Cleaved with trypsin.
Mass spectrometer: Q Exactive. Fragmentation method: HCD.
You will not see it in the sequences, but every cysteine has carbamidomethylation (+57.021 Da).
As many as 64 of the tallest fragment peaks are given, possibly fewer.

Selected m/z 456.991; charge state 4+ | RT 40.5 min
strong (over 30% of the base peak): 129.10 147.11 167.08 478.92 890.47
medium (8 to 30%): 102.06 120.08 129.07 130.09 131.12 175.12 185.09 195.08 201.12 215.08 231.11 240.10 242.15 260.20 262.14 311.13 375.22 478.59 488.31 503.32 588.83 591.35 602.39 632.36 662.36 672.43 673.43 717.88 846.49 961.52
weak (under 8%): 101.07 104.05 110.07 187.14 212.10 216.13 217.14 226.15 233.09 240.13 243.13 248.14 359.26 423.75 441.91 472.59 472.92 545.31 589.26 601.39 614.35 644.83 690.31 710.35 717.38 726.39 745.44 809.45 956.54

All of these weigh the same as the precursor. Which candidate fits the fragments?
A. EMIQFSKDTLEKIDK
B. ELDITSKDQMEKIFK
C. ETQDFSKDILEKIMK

Candidate A.

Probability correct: 0.99
Fragment ions:
  129.10 y1-H2O
  147.11 y1
  717.88 y12-NH3^2+
  120.08 imm F
  662.36 y11^2+
  588.83 y10^2+
  130.09 y1-NH3
  632.36 y5
  262.14 y2
  961.52 y8
  503.32 y4
  375.22 y3
  102.06 a1
  846.49 y7
  614.35 y5-H2O
  545.31 y9^2+
  101.07 imm Q
  726.39 y12^2+
  441.91 y11^3+
  423.75 y7^2+
  233.09 a2
  745.44 y6
  104.05 imm M
  717.38 y12-H2O^2+